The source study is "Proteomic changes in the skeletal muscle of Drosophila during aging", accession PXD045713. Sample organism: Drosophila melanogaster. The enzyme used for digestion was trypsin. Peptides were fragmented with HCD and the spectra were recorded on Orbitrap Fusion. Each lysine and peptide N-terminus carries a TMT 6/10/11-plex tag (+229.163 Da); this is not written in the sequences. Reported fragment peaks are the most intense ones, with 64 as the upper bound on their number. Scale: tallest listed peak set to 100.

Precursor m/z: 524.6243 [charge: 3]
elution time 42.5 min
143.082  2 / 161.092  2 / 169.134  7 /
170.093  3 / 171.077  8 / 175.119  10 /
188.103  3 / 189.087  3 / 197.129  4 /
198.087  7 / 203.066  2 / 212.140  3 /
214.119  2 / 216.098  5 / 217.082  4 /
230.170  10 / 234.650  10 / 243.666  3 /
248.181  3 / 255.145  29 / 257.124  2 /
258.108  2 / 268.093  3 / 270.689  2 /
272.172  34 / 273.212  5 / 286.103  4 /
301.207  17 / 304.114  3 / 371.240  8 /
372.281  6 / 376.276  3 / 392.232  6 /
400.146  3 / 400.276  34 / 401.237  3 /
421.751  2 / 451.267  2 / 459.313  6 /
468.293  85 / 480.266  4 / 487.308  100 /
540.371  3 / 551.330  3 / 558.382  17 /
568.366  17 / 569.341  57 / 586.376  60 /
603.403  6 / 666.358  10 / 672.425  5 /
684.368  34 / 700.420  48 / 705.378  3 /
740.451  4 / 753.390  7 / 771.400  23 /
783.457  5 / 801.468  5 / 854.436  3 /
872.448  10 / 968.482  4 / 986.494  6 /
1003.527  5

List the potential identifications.
1. AVSVNTSDTPVPR (99%)

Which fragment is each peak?
487.308 b3, 468.293 y4, 586.376 b4, 569.341 y5, 700.420 b5, 400.276 b2, 272.172 y2, 684.368 y6, 255.145 y2-NH3, 771.400 y7, 301.207 b1, 568.366 b4-H2O, 558.382 a4, 872.448 y8, 230.170 intact tag, 234.650 y4++, 175.119 y1, 666.358 y6-H2O, 371.240 y3, 171.077 internal TS-H2O, 753.390 y7-H2O, 198.087 internal NT-H2O, 169.134 internal PV-CO, 372.281 a2, 459.313 a3, 986.494 y9, 672.425 a5, 273.212 a1, 801.468 b6, 783.457 b6-H2O, 1003.527 b8, 216.098 internal NT, 968.482 y9-H2O, 286.103 internal TSD-H2O, 197.129 internal PV, 217.082 internal DT, 854.436 y8-H2O, 304.114 internal TSD, 188.103 internal NT-CO, 189.087 internal TS, 551.330 y5-H2O, 214.119 internal VN, 451.267 y4-NH3, 203.066 internal SD, 161.092 internal TS-CO

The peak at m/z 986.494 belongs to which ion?
Identity of m/z 986.494: y9 - the last 9 residues (NTSDTPVPR), charge 1+.

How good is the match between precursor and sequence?
A theoretical m/z of 524.6245 puts the error at -0.4 ppm.

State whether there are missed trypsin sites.
Count: 0.

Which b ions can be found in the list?
b1, b2, b3, b4, b5, b6 and b8.